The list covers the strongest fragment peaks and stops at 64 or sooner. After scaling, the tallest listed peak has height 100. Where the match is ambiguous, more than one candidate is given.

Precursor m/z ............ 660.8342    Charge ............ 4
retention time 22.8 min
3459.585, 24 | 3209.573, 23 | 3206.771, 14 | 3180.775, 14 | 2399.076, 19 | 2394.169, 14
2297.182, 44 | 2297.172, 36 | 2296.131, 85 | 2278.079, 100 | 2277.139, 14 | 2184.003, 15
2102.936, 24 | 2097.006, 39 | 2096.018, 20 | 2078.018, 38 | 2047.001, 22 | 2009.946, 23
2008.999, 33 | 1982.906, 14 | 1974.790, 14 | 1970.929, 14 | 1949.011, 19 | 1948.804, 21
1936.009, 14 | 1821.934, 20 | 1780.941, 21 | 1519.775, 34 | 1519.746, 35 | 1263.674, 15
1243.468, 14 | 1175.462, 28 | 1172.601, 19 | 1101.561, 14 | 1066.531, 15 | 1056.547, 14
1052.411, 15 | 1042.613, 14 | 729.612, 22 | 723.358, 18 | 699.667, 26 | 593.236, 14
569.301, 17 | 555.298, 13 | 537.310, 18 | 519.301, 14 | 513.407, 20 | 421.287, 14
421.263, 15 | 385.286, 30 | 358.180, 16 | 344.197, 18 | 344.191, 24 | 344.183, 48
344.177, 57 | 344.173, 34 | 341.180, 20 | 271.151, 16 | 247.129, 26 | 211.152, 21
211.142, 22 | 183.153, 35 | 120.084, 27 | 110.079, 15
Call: LPDKTLQFVKDHPLM[Oxidation]DDSVTPID
Assignment confidence: weak
Not ruled out: none found
Observed mass: 2639.308 Da
Labelled peaks: 211.142 b(2)+; 247.129 y(2)+; 344.183 y(3)+; 537.310 b(5)-H2O+; 1042.613 b(9)+; 2097.006 b(18)+; 2297.172 b(20)+; 2394.169 b(21)+

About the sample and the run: Sampled organism(s): Homo sapiens. Recorded for this sample: run type: fraction series; strain: IHW09084; material: HLA-homozygous B lymphoblastoid cells; medium: RPMI with 15% fetal bovine serum and sodium pyruvate; extract: HLA-DQ-bound peptides (SPVL3 antibody affinity eluate); fraction: RP-HPLC fraction 23. No protease digestion was performed before the peptides were measured. Acquired on TripleTOF 5600.